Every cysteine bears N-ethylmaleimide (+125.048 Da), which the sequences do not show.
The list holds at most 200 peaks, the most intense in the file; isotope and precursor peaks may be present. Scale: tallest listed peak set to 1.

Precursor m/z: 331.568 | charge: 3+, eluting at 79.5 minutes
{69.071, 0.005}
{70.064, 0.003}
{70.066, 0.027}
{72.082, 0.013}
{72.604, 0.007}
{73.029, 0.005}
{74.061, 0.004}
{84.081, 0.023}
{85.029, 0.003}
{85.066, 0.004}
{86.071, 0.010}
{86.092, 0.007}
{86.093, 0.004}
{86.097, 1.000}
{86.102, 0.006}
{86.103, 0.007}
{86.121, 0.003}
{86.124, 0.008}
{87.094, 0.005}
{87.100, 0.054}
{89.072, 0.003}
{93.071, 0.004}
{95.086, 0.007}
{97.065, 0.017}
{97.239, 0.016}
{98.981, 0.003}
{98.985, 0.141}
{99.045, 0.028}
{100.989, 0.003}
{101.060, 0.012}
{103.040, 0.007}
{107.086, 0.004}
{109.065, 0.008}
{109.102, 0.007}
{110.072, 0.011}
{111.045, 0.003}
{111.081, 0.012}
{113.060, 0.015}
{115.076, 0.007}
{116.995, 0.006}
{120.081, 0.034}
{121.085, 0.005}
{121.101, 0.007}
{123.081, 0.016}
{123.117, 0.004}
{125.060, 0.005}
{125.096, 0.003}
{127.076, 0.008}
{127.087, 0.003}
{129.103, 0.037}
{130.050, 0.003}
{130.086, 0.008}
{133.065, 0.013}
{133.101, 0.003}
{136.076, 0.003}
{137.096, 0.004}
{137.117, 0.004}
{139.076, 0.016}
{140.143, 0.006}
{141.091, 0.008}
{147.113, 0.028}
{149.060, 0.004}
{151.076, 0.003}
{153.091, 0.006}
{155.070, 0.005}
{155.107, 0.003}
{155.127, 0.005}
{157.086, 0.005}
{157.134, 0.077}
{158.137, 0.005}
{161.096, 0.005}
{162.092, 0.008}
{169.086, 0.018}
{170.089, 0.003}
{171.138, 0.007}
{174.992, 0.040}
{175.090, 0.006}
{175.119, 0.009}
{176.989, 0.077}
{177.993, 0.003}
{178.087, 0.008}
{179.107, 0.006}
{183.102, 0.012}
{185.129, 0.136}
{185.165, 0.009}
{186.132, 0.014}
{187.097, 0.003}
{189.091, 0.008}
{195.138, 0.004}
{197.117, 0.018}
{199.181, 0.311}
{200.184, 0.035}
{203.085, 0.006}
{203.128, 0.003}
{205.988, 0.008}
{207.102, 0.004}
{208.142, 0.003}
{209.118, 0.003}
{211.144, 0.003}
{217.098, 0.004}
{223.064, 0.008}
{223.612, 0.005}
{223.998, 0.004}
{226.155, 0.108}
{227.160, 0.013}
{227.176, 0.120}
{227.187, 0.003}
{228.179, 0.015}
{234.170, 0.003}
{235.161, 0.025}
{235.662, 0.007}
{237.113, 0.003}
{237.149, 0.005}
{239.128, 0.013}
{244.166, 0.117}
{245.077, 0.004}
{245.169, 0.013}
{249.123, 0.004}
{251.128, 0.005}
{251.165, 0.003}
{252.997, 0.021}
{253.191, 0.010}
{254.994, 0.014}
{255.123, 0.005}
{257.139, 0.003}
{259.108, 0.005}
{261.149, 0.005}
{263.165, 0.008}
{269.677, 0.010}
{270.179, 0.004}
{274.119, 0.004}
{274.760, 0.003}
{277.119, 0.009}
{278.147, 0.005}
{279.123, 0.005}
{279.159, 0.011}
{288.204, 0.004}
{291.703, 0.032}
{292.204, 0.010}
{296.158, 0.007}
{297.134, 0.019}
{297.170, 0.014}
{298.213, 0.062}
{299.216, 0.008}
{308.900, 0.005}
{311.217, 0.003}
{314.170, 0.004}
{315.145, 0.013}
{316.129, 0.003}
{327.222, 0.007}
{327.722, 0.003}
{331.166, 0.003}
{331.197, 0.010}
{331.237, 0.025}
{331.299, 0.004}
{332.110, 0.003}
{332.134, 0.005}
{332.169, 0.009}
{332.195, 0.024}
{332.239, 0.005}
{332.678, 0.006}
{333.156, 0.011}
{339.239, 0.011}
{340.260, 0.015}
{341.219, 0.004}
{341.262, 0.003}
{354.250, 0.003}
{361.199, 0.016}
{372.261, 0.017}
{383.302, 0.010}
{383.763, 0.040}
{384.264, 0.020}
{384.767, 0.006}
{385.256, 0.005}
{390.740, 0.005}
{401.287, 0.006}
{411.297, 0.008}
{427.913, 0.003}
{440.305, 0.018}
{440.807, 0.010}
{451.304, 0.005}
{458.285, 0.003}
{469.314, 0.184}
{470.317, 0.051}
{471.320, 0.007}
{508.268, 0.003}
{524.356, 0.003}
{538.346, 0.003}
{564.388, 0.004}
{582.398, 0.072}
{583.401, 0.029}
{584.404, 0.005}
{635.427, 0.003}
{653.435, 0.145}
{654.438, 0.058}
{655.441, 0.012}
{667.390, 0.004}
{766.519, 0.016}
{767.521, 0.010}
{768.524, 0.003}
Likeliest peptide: LLLALPKPK, probability 99%
Modified residues: none
Chemical formula: C49H89N11O10
Bonds covered: 8 of 8
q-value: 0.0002
Source protein: LD14179p (Dmel\CG17249, Q9W0B6)
Neutral mass: 991.682 Da
Peaks accounted for:
70.066,immonium P
74.061,y1(2+)
84.081,immonium K-17
86.097,immonium L/I
129.103,y1-18
130.086,y1-17
147.113,y1
157.134,internal-LA-28
158.137,internal-LA-28 13C
185.129,internal-LA
186.132,internal-LA 13C
199.181,a2
200.184,a2 13C
211.144,internal-LP
226.155,y2-18
227.160,y2-18 13C
227.176,b2
228.179,b2 13C
235.161,y4(2+)
235.662,y4(2+) 13C
244.166,y2
245.169,y2 13C
291.703,y5(2+)
292.204,y5(2+) 13C
298.213,internal-LLA
299.216,internal-LLA 13C
327.222,y6(2+)
327.722,y6(2+) 13C
339.239,internal-LPK
340.260,b3
341.262,b3 13C
354.250,y3-18
372.261,y3
383.302,a4
383.763,y7(2+)
384.264,y7(2+) 13C
384.767,y7(2+) 13C2
411.297,b4
440.305,y8(2+)
440.807,y8(2+) 13C
451.304,y4-18
469.314,y4
470.317,y4 13C
471.320,y4 13C2
582.398,y5
583.401,y5 13C
584.404,y5 13C2
653.435,y6
654.438,y6 13C
655.441,y6 13C2
766.519,y7
767.521,y7 13C
768.524,y7 13C2

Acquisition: In terms of species, the sample is from Drosophila melanogaster. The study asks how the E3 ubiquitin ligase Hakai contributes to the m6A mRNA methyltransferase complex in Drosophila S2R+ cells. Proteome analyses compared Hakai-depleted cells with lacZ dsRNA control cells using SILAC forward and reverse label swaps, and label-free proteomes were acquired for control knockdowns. Sample conditions: strain: S2R+; material: cells; silac mix: Hakai knockdown (heavy) vs lacZ control knockdown (light), forward. Peptides were generated by digestion with trypsin. Acquired on Q Exactive Plus with HCD.